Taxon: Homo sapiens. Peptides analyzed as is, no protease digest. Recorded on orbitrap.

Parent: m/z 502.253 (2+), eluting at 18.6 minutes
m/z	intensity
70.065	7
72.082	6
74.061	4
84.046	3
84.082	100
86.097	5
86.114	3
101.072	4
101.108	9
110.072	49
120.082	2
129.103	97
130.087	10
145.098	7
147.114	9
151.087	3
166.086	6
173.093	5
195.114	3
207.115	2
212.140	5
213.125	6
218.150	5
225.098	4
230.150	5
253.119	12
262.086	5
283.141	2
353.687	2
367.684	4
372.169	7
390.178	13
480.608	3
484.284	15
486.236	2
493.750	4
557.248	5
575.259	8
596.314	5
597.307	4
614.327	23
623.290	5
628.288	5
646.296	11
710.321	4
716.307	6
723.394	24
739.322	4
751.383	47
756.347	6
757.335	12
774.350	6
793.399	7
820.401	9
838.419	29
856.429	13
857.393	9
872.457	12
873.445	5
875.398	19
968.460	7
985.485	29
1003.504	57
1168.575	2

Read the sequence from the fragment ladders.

The precursor has m/z 502.253 and charge 2+, which gives a neutral mass of 1002.491 Da.

In the y series, reading runs from the C-terminus and begins at water plus a proton (19.018):
y1 166.086: +147.068 = F
y2 253.119: +87.033 = S
y3 390.178: +137.059 = H
y 575.259: +185.081 = a gap, perhaps A + N, or G + Q
y 646.296: +71.037 = A
y 774.350: +128.054 = Q
y 875.398: +101.048 = T
Subtracting the last y ion from MH+: 128.10 = K

The b ions, taken from the N-terminus, build up from a proton (1.007):
b2 230.150: +229.143 = a gap, perhaps K + T
b 614.327: +384.177 = an open gap
b 751.383: +137.056 = H
b 838.419: +87.036 = S
Delta mass, final b ion to full peptide (MH+ minus water): 147.07 = F

Reading, N- to C-terminus: KTQA[185.081]HSF (unresolved stretches are given as masses).

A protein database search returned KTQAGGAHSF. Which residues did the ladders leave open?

185.081 = GGA (calculated 185.080)
Calculated mass 1002.488 Da; observed 1002.491 Da.

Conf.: near certain
Marked peaks:
Imm-T: 74.061
Imm-Q-NH3: 84.046
Imm-K-NH3: 84.082
Imm-Q: 101.072
a1: 101.108
Imm-H: 110.072
Imm-F: 120.082
y1: 166.086
b2-H2O: 212.140
b2-NH3: 213.125
b2: 230.150
y2: 253.119
b8-NH3²⁺: 367.684
y3-H2O: 372.169
y3: 390.178
y6-H2O: 557.248
y6: 575.259
b7-H2O: 596.314
b7: 614.327
y7-H2O: 628.288
y7: 646.296
a8: 723.394
b8: 751.383
y8-H2O: 756.347
y8-NH3: 757.335
y8: 774.350
b9-H2O: 820.401
b9: 838.419
y9-H2O: 857.393
y9: 875.398
precursor: 1003.504